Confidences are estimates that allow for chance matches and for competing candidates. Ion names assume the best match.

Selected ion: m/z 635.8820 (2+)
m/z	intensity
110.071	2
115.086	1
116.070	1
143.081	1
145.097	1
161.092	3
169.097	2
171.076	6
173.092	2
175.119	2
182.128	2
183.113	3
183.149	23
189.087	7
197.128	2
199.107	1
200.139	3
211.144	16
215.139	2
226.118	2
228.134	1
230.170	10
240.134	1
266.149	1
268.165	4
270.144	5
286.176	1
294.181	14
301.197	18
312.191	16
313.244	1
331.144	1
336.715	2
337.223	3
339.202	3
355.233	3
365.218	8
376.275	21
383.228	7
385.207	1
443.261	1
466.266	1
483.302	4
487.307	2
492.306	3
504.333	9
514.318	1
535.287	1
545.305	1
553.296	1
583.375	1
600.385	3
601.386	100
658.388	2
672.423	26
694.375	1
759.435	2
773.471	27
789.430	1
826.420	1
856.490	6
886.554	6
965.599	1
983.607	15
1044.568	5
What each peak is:
int TA-CO	145.097
a2+	161.092
int AP	169.097
b2-H2O+	171.076
int TA	173.092
int PL-CO	183.149
b2+	189.087
int VP	197.128
int PL	211.144
int LT	215.139
int PQ	226.118
tag ion	230.170
int LTA-H2O	268.165
b3-H2O+	270.144
int LTA	286.176
int PLT-H2O	294.181
int PLT	312.191
y1+	376.275
int PLTA	383.228
b4+	385.207
y7-H2O++	483.302
y2-NH3+	487.307
y7++	492.306
y2+	504.333
y3-H2O+	583.375
y3+	601.386
y4+	672.423
y5+	773.471
y6+	886.554
y7-H2O+	965.599
y7+	983.607
Best candidate: TSVPLTAPQK(+229.16) (0.99)
Modified residues: a TMT 6/10/11-plex tag on K10
Precursor error: -0.1 ppm
Intensity explained: 79%
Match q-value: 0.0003
Protein match: Ganglioside GM2 activator (Gm2a, Q60648)
Taxon: Mus musculus
Measured neutral mass: 1269.749 Da
Residues whose order the peaks leave open: T1-S2

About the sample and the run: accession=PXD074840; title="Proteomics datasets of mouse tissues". The sample was obtained from Mus musculus. Sample details: strain: C57BL/6N; sex: male and female mixed in TMT set. The peptides result from digestion with trypsin. Fragment spectra were generated by HCD and measured on Orbitrap Exploris 240.